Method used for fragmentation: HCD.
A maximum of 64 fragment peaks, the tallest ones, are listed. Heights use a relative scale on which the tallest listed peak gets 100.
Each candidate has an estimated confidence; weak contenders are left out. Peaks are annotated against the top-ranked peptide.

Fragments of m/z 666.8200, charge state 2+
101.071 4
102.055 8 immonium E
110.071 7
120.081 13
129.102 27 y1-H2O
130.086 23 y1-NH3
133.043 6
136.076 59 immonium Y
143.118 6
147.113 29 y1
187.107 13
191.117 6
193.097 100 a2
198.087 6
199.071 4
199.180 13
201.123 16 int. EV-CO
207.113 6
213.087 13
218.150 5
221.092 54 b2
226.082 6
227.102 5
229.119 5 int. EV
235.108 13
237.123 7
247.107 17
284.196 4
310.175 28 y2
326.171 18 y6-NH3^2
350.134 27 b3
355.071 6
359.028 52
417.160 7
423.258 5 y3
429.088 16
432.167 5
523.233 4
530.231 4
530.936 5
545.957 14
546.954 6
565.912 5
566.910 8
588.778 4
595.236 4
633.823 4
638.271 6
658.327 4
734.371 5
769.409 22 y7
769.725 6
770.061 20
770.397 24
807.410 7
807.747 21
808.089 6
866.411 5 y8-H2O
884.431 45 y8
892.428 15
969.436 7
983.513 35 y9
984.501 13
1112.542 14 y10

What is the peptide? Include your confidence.
GYEVDTSSAIYK
Certainty: 0.99

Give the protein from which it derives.
Dual specificity protein phosphatase 12 (DUSP12, Q9UNI6), residues 169 to 180.